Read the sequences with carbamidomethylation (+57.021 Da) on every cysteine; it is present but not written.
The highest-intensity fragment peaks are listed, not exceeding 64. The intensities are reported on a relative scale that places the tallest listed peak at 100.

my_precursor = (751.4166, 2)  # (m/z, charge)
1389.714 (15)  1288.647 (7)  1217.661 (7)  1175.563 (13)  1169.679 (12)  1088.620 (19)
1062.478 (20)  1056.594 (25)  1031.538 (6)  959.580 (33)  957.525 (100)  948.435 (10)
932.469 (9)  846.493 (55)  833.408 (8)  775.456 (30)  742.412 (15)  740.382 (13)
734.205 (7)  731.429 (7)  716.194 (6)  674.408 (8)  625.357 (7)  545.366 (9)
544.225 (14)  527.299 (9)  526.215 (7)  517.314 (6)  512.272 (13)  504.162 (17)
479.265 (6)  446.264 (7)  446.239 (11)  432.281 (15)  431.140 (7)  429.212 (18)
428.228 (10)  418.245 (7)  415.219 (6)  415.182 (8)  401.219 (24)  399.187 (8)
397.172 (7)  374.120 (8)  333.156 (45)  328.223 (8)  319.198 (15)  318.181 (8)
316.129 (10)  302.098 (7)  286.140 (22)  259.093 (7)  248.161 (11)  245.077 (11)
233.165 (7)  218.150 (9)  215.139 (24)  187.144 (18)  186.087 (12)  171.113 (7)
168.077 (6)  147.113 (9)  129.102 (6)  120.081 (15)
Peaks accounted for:
m/z 147.113: y1
m/z 218.150: y2
m/z 446.264: y4
m/z 731.429: y7
m/z 957.525: y9
m/z 479.265: y9^2+
m/z 1056.594: y10
m/z 186.087: b2
m/z 333.156: b3
m/z 446.239: b4
m/z 129.102: y1-H2O
m/z 168.077: b2-H2O
m/z 316.129: b3-NH3
m/z 428.228: b4-H2O
m/z 429.212: b4-NH3
m/z 527.299: b5-H2O
m/z 418.245: a4
m/z 742.412: parent-H2O^2+
m/z 318.181: int GFI
m/z 399.187: int PETA
m/z 415.219: int ETAI
m/z 512.272: int PETAI
m/z 625.357: int PETAII
m/z 120.081: imm F
Ranked matches:
1. QGFIVPETAIIDAK, high
Modified residues: none; Chemical formula: C69H112N16O21; Monoisotopic mass: 1500.8188 Da; Error: -0.1 ppm; Backbone bonds with an ion: 8 of 13; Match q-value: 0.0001; Neutral mass: 1500.819 Da; Stretches of unproven order: Q1-G2, P6-E7, T8-I10, I11-D12
Probable co-eluting peptide: LGDEELATEILATK (2+, m/z 751.90): b2 171.113, y2 248.161, b3 286.140, y3 319.198, b4 415.182, y4 432.281, b5 544.225, y5 545.366, y6 674.408, y7 775.456, y8 846.493, y9 959.580, y10 1088.620, y11 1217.661, y13 1389.714

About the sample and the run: The sample originates from Synechocystis sp. PCC 6803 substr. GT-I. Sample conditions: strain: PCC 6803 substrain GT-I; material: cells; medium: BG-11; setting: turbidostat photobioreactor, artificial day-night light regime, 7% CO2. Digestion protease: trypsin. The spectra come from Q Exactive HF, and fragmentation was by HCD.